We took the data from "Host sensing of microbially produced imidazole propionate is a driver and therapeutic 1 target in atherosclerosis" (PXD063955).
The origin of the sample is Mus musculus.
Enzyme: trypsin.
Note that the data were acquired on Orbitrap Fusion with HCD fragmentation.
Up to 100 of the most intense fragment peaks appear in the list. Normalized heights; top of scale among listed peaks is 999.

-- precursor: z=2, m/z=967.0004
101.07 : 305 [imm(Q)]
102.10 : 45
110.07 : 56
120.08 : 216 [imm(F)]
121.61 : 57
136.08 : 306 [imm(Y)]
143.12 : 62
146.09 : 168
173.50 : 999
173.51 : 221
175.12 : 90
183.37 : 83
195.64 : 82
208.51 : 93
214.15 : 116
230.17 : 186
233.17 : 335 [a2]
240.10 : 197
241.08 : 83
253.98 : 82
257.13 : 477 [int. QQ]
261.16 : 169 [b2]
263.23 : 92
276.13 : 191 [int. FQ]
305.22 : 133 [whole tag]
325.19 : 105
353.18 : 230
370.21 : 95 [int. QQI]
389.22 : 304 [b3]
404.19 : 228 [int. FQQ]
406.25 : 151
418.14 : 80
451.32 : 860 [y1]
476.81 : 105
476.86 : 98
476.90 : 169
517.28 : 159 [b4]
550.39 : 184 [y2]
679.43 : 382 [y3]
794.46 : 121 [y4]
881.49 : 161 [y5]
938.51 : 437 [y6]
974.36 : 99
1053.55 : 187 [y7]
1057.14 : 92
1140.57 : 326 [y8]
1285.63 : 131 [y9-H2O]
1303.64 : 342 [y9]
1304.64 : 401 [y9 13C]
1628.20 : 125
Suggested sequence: LFQQIYSDGSDEVK(+304.21) (99%)
Formula: C80[13C]7H134N18[15N]2O29; Calculated monoisotopic mass: 1931.9801 Da; Bond coverage: 12 of 13; Protein match: Protein SGT1 homolog (Sugt1, Q9CX34); Taxon: Mus musculus; Measured neutral mass: 1931.986 Da; Residues the ladder does not order: L1-F2